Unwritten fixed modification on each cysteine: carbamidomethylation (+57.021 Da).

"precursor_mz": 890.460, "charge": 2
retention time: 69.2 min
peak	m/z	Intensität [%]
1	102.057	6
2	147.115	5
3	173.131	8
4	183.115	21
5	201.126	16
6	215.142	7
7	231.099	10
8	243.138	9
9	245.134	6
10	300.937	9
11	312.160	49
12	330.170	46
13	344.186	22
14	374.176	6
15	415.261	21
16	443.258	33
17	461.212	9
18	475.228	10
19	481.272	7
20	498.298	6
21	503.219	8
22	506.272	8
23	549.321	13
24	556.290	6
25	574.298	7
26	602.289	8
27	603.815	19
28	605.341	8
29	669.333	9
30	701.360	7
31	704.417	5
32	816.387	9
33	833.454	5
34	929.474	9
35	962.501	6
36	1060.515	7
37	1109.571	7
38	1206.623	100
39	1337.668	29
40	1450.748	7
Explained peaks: 102.057 [imm E]; 147.115 [y1]; 173.131 [a2]; 183.115 [b2-H2O]; 201.126 [b2]; 215.142 [EI-CO internal]; 231.099 [TE internal]; 243.138 [EI internal]; 245.134 [IM internal]; 312.160 [b3-H2O]; 330.170 [b3]; 344.186 [TEI internal]; 374.176 [EIM internal]; 415.261 [a4]; 443.258 [b4]; 475.228 [TEIM internal]; 503.219 [PFEE internal]; 506.272 [y4]; 556.290 [b5-H2O]; 574.298 [b5]; 602.289 [PFEEV internal]; 603.815 [y10 2+]; 605.341 [y5]; 669.333 [y11 2+]; 701.360 [PFEEVV internal]; 704.417 [y6]; 833.454 [y7]; 962.501 [y8]; 1109.571 [y9]; 1206.623 [y10]; 1337.668 [y11]; 1450.748 [y12]
Candidate sequences:
#1 VTEIMPFEEVVDLMK (99%)
Modifications: none
Calculated mass: 1778.8834 Da
Cleavages seen: 11 of 14
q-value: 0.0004
Protein match: Pyruvate:ferredoxin (Flavodoxin) oxidoreductase (nifJ, A0A7Z8G598)
Organism: Carnobacterium divergens
Neutral mass: 1778.905 Da

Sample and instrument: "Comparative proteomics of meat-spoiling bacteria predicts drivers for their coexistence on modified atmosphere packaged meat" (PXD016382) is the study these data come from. Sample conditions: material: bacterial cells; medium: meat simulation medium; time: exponential growth phase. The peptides come from proteins digested with trypsin. Spectra from Q Exactive HF-X, fragmentation method HCD.